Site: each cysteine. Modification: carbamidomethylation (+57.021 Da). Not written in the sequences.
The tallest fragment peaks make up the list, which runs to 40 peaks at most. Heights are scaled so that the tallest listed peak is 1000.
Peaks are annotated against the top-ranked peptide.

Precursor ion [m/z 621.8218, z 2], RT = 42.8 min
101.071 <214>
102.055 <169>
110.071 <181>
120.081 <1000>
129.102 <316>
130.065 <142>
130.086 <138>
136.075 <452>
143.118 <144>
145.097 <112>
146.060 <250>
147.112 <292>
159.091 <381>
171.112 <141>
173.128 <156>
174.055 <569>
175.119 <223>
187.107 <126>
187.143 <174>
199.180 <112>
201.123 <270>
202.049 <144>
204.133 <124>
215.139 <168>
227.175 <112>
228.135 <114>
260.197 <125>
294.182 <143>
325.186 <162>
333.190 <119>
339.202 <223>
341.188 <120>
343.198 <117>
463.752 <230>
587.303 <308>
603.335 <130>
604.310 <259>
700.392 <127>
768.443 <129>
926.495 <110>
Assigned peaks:
147.112 → y1 +K
260.197 → y2 +L
587.303 → y5 +PDD
700.392 → y6 +L
129.102 → y1-H2O
130.086 → y1-NH3
101.071 → imm(Q)
159.091 → imm(W)
Proposed peptides: {"WDQLLPDDLK": "90%"}
Mods: none; Formula: C57H87N13O18; Calculated mass: 1241.6292 Da; Explained intensity: 22%; Backbone bonds with an ion: 4 of 9; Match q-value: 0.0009; Order not fixed by the main ion series: W1-L4, P6-D8

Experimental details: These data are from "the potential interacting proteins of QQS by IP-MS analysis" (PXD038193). The specimen is from Arabidopsis thaliana. Experimental condition: material: anthers; time: flower stage 12-15; genotype: QQS overexpression (35S:QQS-Flag); extract: anti-FLAG immunoprecipitation. Enzyme used for proteolysis: trypsin. Instrument used: LTQ. Fragmentation used: HCD.